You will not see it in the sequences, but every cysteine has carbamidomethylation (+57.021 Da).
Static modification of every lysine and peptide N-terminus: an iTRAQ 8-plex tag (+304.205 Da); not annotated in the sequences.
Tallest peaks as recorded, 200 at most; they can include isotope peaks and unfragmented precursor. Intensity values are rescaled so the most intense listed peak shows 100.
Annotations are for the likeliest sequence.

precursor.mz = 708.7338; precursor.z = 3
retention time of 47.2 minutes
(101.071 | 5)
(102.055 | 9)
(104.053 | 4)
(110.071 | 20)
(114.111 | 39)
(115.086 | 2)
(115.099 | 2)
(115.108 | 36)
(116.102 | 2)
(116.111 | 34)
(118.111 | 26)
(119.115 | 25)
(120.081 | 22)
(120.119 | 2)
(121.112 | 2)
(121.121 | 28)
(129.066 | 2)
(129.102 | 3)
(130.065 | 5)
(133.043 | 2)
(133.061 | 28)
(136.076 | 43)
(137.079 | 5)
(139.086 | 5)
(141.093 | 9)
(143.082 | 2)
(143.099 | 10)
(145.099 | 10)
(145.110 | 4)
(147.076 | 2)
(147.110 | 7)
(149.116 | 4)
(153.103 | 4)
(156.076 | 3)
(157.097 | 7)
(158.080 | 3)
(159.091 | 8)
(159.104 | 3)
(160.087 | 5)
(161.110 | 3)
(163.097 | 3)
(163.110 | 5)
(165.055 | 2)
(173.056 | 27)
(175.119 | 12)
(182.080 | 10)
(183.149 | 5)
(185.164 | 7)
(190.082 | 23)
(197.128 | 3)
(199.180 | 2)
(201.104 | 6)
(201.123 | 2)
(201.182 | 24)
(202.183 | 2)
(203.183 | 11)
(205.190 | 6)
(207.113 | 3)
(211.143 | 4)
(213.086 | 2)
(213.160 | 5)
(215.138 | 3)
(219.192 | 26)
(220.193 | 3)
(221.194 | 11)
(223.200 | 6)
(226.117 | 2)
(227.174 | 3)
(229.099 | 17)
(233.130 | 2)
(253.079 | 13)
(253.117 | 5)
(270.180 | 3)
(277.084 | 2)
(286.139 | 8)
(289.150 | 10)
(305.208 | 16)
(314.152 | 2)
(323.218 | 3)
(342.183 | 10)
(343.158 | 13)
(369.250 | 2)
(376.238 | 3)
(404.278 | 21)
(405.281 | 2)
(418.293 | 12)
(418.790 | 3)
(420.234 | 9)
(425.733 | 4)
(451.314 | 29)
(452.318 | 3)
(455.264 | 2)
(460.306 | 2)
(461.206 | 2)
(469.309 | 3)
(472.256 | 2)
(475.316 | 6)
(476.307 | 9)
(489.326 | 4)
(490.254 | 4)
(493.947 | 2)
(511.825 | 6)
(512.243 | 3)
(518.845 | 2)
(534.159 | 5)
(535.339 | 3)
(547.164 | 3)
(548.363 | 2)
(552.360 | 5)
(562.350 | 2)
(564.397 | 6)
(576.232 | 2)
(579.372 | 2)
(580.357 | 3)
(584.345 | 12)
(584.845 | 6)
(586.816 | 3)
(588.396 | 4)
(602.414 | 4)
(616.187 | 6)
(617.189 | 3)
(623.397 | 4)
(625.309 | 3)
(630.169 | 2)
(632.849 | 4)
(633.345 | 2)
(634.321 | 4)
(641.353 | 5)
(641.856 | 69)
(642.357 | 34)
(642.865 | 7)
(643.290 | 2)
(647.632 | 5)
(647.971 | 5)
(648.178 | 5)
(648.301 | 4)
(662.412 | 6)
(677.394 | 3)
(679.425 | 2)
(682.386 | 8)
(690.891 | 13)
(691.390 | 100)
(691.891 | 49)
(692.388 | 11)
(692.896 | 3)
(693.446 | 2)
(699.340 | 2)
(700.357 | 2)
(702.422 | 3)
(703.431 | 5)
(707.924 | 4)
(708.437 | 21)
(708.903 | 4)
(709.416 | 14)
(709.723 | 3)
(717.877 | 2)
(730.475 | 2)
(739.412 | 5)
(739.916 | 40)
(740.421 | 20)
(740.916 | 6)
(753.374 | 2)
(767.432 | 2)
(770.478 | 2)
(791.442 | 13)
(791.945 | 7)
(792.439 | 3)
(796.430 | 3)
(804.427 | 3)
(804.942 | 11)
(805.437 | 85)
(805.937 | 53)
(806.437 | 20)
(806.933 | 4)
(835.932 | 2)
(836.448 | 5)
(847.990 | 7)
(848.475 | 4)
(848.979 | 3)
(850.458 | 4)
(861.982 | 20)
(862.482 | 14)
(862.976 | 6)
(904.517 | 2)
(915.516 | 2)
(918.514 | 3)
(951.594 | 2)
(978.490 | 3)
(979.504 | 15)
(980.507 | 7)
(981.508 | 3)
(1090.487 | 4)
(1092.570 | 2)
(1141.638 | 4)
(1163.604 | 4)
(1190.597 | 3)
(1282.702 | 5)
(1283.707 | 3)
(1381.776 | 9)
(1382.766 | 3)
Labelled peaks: 104.053 (M immonium), 114.111 (reporter), 115.108 (reporter), 116.102 (reporter), 116.111 (reporter), 118.111 (reporter), 119.115 (reporter), 120.119 (reporter), 121.112 (reporter), 121.121 (reporter), 129.102 (int(VG-CO)), 133.061 (y1), 157.097 (int(VG)), 173.056 (y2-NH3), 185.164 (int(LV-CO)), 190.082 (y2), 197.128 (int(VP)), 199.180 (int(IL-CO)), 201.104 (int(PM-CO)), 213.160 (int(LV)), 227.174 (int(IL)), 229.099 (int(PM)), 270.180 (int(LVG)), 289.150 (y3), 342.183 (int(PMI)), 404.278 (b1), 405.281 (b1 isotope), 455.264 (int(PMIL)), 476.307 (b3++), 584.345 (b5++), 584.845 (b5++ isotope), 632.849 (b6-H2O++), 633.345 (b6-H2O++ isotope), 641.856 (b6++), 642.357 (b6++ isotope), 642.865 (b6++ 2nd isotope), 682.386 (b7-H2O++), 691.390 (b7++), 691.891 (b7++ isotope), 692.388 (b7++ 2nd isotope), 692.896 (b7++ 3rd isotope), 739.916 (b8++), 740.421 (b8++ isotope), 740.916 (b8++ 2nd isotope), 796.430 (b9-H2O++), 805.437 (b9++), 805.937 (b9++ isotope), 806.437 (b9++ 2nd isotope), 806.933 (b9++ 3rd isotope), 861.982 (b10++), 862.482 (b10++ isotope), 862.976 (b10++ 2nd isotope), 918.514 (b11++), 1282.702 (b6), 1283.707 (b6 isotope), 1381.776 (b7)
Candidate: VKDTDDVPMILVGN
How sure: 99%
Modifications: only the fixed ones | Theoretical neutral mass: 2123.1758 Da | Precursor mass error: +1.8 ppm | Intensity explained: 55% | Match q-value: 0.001 | Measured neutral mass: 2123.180 Da | Cleavage: one end was not made by the enzyme

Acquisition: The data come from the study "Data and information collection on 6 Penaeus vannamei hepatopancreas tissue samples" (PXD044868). Species of origin: Penaeus vannamei. Experimental condition: material: hepatopancreas; treatment: white spot syndrome virus infection; time: 12 h post infection. Protease: trypsin. Recorded on Q Exactive HF.